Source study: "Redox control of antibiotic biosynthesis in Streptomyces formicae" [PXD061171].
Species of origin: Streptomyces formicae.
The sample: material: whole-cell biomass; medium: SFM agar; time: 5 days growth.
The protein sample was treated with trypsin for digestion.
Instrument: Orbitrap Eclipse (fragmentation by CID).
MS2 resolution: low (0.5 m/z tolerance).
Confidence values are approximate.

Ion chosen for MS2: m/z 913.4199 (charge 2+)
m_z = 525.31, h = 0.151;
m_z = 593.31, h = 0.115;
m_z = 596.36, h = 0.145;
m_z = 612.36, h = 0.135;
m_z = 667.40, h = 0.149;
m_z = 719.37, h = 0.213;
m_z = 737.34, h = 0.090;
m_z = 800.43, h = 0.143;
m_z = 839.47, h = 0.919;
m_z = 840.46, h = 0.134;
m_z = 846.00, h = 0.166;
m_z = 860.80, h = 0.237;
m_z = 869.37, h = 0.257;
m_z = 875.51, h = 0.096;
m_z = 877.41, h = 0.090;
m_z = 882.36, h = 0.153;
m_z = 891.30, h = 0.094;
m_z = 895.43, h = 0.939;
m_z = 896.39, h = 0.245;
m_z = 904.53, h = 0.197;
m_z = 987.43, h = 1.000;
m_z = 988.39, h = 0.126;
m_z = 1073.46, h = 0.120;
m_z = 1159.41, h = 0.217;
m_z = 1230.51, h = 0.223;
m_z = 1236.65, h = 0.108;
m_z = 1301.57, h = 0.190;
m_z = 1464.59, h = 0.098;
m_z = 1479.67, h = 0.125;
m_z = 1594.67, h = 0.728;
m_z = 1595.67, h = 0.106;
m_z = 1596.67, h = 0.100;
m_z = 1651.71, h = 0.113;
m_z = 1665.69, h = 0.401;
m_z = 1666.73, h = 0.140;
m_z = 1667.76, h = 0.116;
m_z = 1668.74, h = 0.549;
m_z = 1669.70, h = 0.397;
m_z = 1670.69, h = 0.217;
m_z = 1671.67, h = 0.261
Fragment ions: y8 at 987.43, y10 at 1159.41, y11 at 1230.51, y12 at 1301.57, y13 at 1464.59, b2 at 525.31, b3 at 596.36, b4 at 667.40, b6 at 839.47, b8 at 1073.46, b9 at 1236.65, b11 at 1479.67, b12 at 1594.67, b13 at 1651.71, y7-H2O at 882.36, precursor-H2O(2+) at 904.53, b6 M+1 at 840.46, y8 M+1 at 988.39, b12 M+1 at 1595.67
Possible identities:
  [TMTpro]-GYAAGDSFYNEDGR (high, 99%)
Modifications: a TMTpro tag on the N-terminus | Elemental formula: C73[13C]7H113N19[15N]2O28 | Intensity explained: 50% | From protein: Neprosin PEP catalytic domain-containing protein (KY5_7519, A0A291QLY1) | Position in protein: 249-262 | Order not fixed by the main ion series: G5-D6, S7-F8, N10-E11